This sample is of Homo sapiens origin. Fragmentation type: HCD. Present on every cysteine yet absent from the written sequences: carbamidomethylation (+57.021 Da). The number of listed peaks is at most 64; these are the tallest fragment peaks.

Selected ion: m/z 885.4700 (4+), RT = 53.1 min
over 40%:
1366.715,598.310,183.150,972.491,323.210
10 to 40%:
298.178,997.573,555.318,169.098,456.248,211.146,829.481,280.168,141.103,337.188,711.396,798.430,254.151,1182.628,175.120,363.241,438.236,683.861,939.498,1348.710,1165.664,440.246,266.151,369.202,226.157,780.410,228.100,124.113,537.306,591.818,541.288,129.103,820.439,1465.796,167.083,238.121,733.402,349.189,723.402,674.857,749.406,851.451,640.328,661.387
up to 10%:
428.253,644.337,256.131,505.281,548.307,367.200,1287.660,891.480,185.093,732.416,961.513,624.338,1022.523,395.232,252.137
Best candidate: KASLPPKPGTMAAGGGGPAPLSSAAPSPLSSSLGTAGHR
Confidence: possible
Peak identities: y1 = 175.12, int PGT-H2O = 238.12, int PGT = 256.13, int PAP = 266.15, int SLP-H2O = 280.17, int SLP = 298.18, int PPK = 323.21, y3 = 369.20, int SLPP = 395.23, y14+++ = 456.25, y5 = 541.29, y12++ = 591.82, y6 = 598.31, y14-H2O++ = 674.86, y14++ = 683.86, y7 = 711.40, y8-H2O = 780.41, y8 = 798.43, y10 = 972.49, y12 = 1182.63, y14-H2O = 1348.71, y14 = 1366.72